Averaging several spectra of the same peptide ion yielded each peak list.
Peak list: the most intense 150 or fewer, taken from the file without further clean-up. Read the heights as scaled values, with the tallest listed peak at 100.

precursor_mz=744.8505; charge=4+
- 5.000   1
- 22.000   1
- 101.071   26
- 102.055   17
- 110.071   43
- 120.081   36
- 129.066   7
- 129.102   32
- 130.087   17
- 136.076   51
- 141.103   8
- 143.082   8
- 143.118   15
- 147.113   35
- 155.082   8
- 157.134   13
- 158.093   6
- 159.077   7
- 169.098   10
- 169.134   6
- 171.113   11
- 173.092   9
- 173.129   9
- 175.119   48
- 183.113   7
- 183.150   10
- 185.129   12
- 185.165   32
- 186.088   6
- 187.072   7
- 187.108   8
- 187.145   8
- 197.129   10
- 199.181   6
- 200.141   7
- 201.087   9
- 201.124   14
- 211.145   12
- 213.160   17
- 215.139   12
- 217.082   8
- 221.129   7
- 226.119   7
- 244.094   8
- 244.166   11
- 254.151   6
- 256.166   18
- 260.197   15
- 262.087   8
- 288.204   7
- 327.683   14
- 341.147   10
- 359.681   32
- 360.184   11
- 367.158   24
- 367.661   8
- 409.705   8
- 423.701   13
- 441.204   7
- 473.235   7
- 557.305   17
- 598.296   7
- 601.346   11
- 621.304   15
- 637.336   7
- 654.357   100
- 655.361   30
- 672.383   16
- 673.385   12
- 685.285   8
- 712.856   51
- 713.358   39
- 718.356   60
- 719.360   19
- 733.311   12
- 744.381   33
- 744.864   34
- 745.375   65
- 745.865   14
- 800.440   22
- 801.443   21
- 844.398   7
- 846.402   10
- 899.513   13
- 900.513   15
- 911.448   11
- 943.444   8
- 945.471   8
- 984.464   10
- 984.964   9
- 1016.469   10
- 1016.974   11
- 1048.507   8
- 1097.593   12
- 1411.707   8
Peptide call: M[Oxidation]RHYEIVFM[Oxidation]VHPDQSEQVPGM[Oxidation]IER, probable
PTMs: oxidation on M1, oxidation on M9 and oxidation on M21
Molecular formula: C128H198N36O40S3
Theoretical neutral mass: 2975.3728 Da
Cleavages seen: 9 of 23
Protein match: Small ribosomal subunit protein bS6 (rpsF, P02358)
Position in protein: 1-24
Organism: Escherichia coli
Order taken from the database: M1-H3, Y4-E5, F8-D13, Q14-E16, Q17-V18, G20-E23
Fragment assignments: 101.071 -> immonium Q; 102.055 -> immonium E; 110.071 -> immonium H; 120.081 -> immonium F; 136.076 -> immonium Y; 158.093 -> y1-NH3; 175.119 -> y1; 254.151 -> int(VPG); 327.683 -> y6-CH4SO 2+; 341.147 -> int(PDQ); 359.681 -> y6 2+; 360.184 -> y6 2+ 13C; 367.158 -> b5 2+; 367.661 -> b5 2+ 13C; 423.701 -> b6 2+; 441.204 -> b3; 473.235 -> b7 2+; 557.305 -> y5-CH4SO; 621.304 -> y5; 654.357 -> y6-CH4SO; 655.361 -> y6-CH4SO 13C; 685.285 -> int(PDQSEQ); 718.356 -> y6; 719.360 -> y6 13C; 733.311 -> b5; 744.864 -> prec 4+; 844.398 -> b13 2+; 846.402 -> b6; 945.471 -> b7; 1016.469 -> b16 2+; 1016.974 -> b16 2+ 13C; 1411.707 -> b11-CH4SO

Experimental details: Sampled organism(s): Escherichia coli. The data were collected using HCD fragmentation.